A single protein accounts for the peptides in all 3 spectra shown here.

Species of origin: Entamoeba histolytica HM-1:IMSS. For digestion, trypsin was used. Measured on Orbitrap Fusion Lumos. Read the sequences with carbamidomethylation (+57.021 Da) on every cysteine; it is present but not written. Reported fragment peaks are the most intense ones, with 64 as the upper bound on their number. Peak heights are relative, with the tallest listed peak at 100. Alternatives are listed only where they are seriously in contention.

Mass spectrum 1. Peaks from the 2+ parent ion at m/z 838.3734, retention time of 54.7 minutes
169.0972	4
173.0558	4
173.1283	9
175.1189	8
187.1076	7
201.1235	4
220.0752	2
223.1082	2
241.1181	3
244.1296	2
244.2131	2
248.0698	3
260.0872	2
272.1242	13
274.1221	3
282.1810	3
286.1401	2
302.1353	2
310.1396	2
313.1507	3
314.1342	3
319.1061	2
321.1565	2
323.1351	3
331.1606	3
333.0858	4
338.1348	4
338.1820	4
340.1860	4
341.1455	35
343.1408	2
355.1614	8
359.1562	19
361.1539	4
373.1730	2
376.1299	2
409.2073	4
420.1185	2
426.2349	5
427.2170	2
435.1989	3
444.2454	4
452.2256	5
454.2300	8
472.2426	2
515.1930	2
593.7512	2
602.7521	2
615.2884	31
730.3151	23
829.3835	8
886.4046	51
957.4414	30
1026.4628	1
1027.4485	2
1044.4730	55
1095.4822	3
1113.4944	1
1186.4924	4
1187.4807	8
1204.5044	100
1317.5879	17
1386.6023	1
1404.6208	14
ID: GDVSICSAGVDYNYR
Confidence: high
Peak assignments: 169.0972 internal VS-H2O; 173.0558 b2; 173.1283 internal SI-CO; 175.1189 y1; 187.1076 internal VS; 201.1235 internal SI; 220.0752 internal CS-CO; 244.1296 a3; 248.0698 internal CS; 272.1242 b3; 274.1221 internal IC; 302.1353 internal DVS; 319.1061 internal CSA; 321.1565 y2-NH3; 331.1606 a4; 338.1820 y2; 341.1455 b4-H2O; 343.1408 internal SIC-H2O; 359.1562 b4; 361.1539 internal SIC; 376.1299 internal CSAG; 435.1989 y3-NH3; 444.2454 a5; 452.2256 y3; 454.2300 b5-H2O; 472.2426 b5; 593.7512 y10-H2O++; 602.7521 y10++; 615.2884 y4; 730.3151 y5; 829.3835 y6; 886.4046 y7; 957.4414 y8; 1026.4628 y9-H2O; 1027.4485 y9-NH3; 1044.4730 y9; 1186.4924 y10-H2O; 1187.4807 y10-NH3; 1204.5044 y10; 1317.5879 y11; 1386.6023 y12-H2O; 1404.6208 y12

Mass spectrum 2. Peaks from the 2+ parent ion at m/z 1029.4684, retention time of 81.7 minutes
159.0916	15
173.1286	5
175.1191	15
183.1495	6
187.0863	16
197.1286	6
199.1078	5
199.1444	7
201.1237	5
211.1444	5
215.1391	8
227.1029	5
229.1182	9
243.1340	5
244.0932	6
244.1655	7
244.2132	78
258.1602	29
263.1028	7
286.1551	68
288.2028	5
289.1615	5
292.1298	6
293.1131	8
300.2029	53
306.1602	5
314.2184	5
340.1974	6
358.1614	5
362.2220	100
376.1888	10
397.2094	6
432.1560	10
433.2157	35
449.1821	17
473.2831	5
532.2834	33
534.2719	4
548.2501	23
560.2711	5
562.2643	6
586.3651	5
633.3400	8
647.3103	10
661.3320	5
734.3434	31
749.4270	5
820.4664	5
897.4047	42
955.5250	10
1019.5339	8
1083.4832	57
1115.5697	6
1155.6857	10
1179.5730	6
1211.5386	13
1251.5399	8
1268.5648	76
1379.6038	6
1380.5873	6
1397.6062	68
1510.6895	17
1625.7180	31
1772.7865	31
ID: VWFDIEGQWYSDVGSNR
Confidence: high
Peak assignments: 159.0916 imm W; 175.1191 y1; 201.1237 internal DI-CO; 215.1391 internal IE-CO; 229.1182 internal DI; 243.1340 internal IE; 258.1602 a2; 263.1028 internal FD; 286.1551 b2; 289.1615 y2; 358.1614 internal DIE; 376.1888 internal FDI; 449.1821 internal WFD; 532.2834 y5; 548.2501 b4; 562.2643 internal WFDI; 633.3400 a5; 647.3103 y6; 661.3320 b5; 734.3434 y7; 897.4047 y8; 1083.4832 y9; 1211.5386 y10; 1251.5399 y11-NH3; 1268.5648 y11; 1379.6038 y12-H2O; 1380.5873 y12-NH3; 1397.6062 y12; 1510.6895 y13; 1625.7180 b13; 1772.7865 y15

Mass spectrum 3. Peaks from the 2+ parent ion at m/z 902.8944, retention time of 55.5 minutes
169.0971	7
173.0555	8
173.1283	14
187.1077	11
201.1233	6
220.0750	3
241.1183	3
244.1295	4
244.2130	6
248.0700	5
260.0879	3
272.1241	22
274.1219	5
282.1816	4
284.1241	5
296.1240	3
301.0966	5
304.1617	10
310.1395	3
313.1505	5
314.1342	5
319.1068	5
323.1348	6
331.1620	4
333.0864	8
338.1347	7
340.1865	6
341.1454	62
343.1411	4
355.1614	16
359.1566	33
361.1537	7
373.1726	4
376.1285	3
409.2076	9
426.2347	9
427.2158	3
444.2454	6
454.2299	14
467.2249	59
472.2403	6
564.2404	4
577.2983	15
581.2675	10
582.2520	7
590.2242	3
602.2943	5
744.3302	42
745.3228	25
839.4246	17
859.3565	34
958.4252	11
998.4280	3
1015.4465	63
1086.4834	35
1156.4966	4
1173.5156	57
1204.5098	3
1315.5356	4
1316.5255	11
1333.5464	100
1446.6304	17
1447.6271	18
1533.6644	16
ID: GDVSICSAGVDYNYRE
Confidence: high
Peak assignments: 169.0971 internal VS-H2O; 173.0555 b2; 173.1283 internal SI-CO; 187.1077 internal VS; 201.1233 internal SI; 220.0750 internal CS-CO; 244.1295 a3; 248.0700 internal CS; 272.1241 b3; 274.1219 internal IC; 301.0966 internal CSA-H2O; 304.1617 y2; 319.1068 internal CSA; 331.1620 a4; 341.1454 b4-H2O; 343.1411 internal SIC-H2O; 359.1566 b4; 361.1537 internal SIC; 376.1285 internal CSAG; 444.2454 a5; 454.2299 b5-H2O; 467.2249 y3; 472.2403 b5; 564.2404 y4-NH3; 581.2675 y4; 744.3302 y5; 859.3565 y6; 958.4252 y7; 998.4280 y8-NH3; 1015.4465 y8; 1086.4834 y9; 1156.4966 y10-NH3; 1173.5156 y10; 1315.5356 y11-H2O; 1316.5255 y11-NH3; 1333.5464 y11; 1446.6304 y12; 1447.6271 y12 iso1; 1533.6644 y13

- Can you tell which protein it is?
  lysozyme (EHI_096570, C4LWG9).

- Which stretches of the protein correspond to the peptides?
  VWFDIEGQWYSDVGSNR (107-123), GDVSICSAGVDYNYR (197-211), GDVSICSAGVDYNYRE (197-212).

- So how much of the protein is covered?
  A total of 33 of 212 residues (16%).